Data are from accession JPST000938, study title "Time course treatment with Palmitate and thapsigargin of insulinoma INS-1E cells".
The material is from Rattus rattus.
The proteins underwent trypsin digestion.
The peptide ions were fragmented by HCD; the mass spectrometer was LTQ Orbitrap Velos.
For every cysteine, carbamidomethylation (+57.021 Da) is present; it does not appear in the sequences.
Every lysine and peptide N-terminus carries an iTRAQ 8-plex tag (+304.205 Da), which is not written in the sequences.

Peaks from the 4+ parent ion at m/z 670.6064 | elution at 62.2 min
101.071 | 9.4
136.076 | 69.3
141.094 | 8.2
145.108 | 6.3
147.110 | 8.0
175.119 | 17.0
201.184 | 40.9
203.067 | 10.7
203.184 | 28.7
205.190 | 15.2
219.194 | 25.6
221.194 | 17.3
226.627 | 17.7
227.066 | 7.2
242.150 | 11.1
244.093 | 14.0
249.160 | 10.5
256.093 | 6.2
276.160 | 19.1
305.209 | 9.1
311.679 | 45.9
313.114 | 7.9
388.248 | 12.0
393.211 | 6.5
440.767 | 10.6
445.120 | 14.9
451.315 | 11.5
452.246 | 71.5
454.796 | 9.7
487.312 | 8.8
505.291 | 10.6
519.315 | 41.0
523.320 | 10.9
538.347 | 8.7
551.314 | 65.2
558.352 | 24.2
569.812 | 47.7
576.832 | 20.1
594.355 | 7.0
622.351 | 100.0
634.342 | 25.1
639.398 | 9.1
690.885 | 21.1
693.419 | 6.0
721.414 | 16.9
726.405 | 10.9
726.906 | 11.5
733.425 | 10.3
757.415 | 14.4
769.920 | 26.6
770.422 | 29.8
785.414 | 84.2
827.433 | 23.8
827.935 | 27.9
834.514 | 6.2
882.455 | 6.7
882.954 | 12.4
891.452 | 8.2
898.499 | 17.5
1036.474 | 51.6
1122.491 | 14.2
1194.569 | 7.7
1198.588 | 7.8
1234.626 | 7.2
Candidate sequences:
- M[Oxidation]VAYLQDSALDDERLTSK (firm, 99%)
Theoretical neutral mass: 2678.4047 Da; Mass error: -3.0 ppm; Matched intensity: 63%; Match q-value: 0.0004; Protein: GRB10 interacting GYF protein 2 (Gigyf2, A0A096MKC0)
Fragment annotation:
101.071 | 9.4 (Q immonium)
136.076 | 69.3 (Y immonium)
141.094 | 8.2 (?)
145.108 | 6.3 (?)
147.110 | 8.0 (?)
175.119 | 17.0 (?)
201.184 | 40.9 (?)
203.067 | 10.7 (int. DS)
203.184 | 28.7 (?)
205.190 | 15.2 (?)
219.194 | 25.6 (?)
221.194 | 17.3 (?)
226.627 | 17.7 (?)
227.066 | 7.2 (?)
242.150 | 11.1 (int. LQ)
244.093 | 14.0 (int. QD)
249.160 | 10.5 (?)
256.093 | 6.2 (?)
276.160 | 19.1 (?)
305.209 | 9.1 (cleaved tag)
311.679 | 45.9 (?)
313.114 | 7.9 (?)
388.248 | 12.0 (?)
393.211 | 6.5 (?)
440.767 | 10.6 (?)
445.120 | 14.9 (?)
451.315 | 11.5 (y1)
452.246 | 71.5 (b1)
454.796 | 9.7 (y5++)
487.312 | 8.8 (b2-CH4SO)
505.291 | 10.6 (?)
519.315 | 41.0 (y6++)
523.320 | 10.9 (a2)
538.347 | 8.7 (y2)
551.314 | 65.2 (b2)
558.352 | 24.2 (b3-CH4SO)
569.812 | 47.7 (?)
576.832 | 20.1 (y7++)
594.355 | 7.0 (a3)
622.351 | 100.0 (b3)
634.342 | 25.1 (y8++)
639.398 | 9.1 (y3)
690.885 | 21.1 (y9++)
693.419 | 6.0 (?)
721.414 | 16.9 (b4-CH4SO)
726.405 | 10.9 (y10++)
726.906 | 11.5 (y10++ 13C)
733.425 | 10.3 (?)
757.415 | 14.4 (a4)
769.920 | 26.6 (y11++)
770.422 | 29.8 (y11++ 13C)
785.414 | 84.2 (b4)
827.433 | 23.8 (y12++)
827.935 | 27.9 (y12++ 13C)
834.514 | 6.2 (?)
882.455 | 6.7 (y13-H2O++)
882.954 | 12.4 (y13-NH3++)
891.452 | 8.2 (y13++)
898.499 | 17.5 (b5)
1036.474 | 51.6 (?)
1122.491 | 14.2 (?)
1194.569 | 7.7 (?)
1198.588 | 7.8 (?)
1234.626 | 7.2 (?)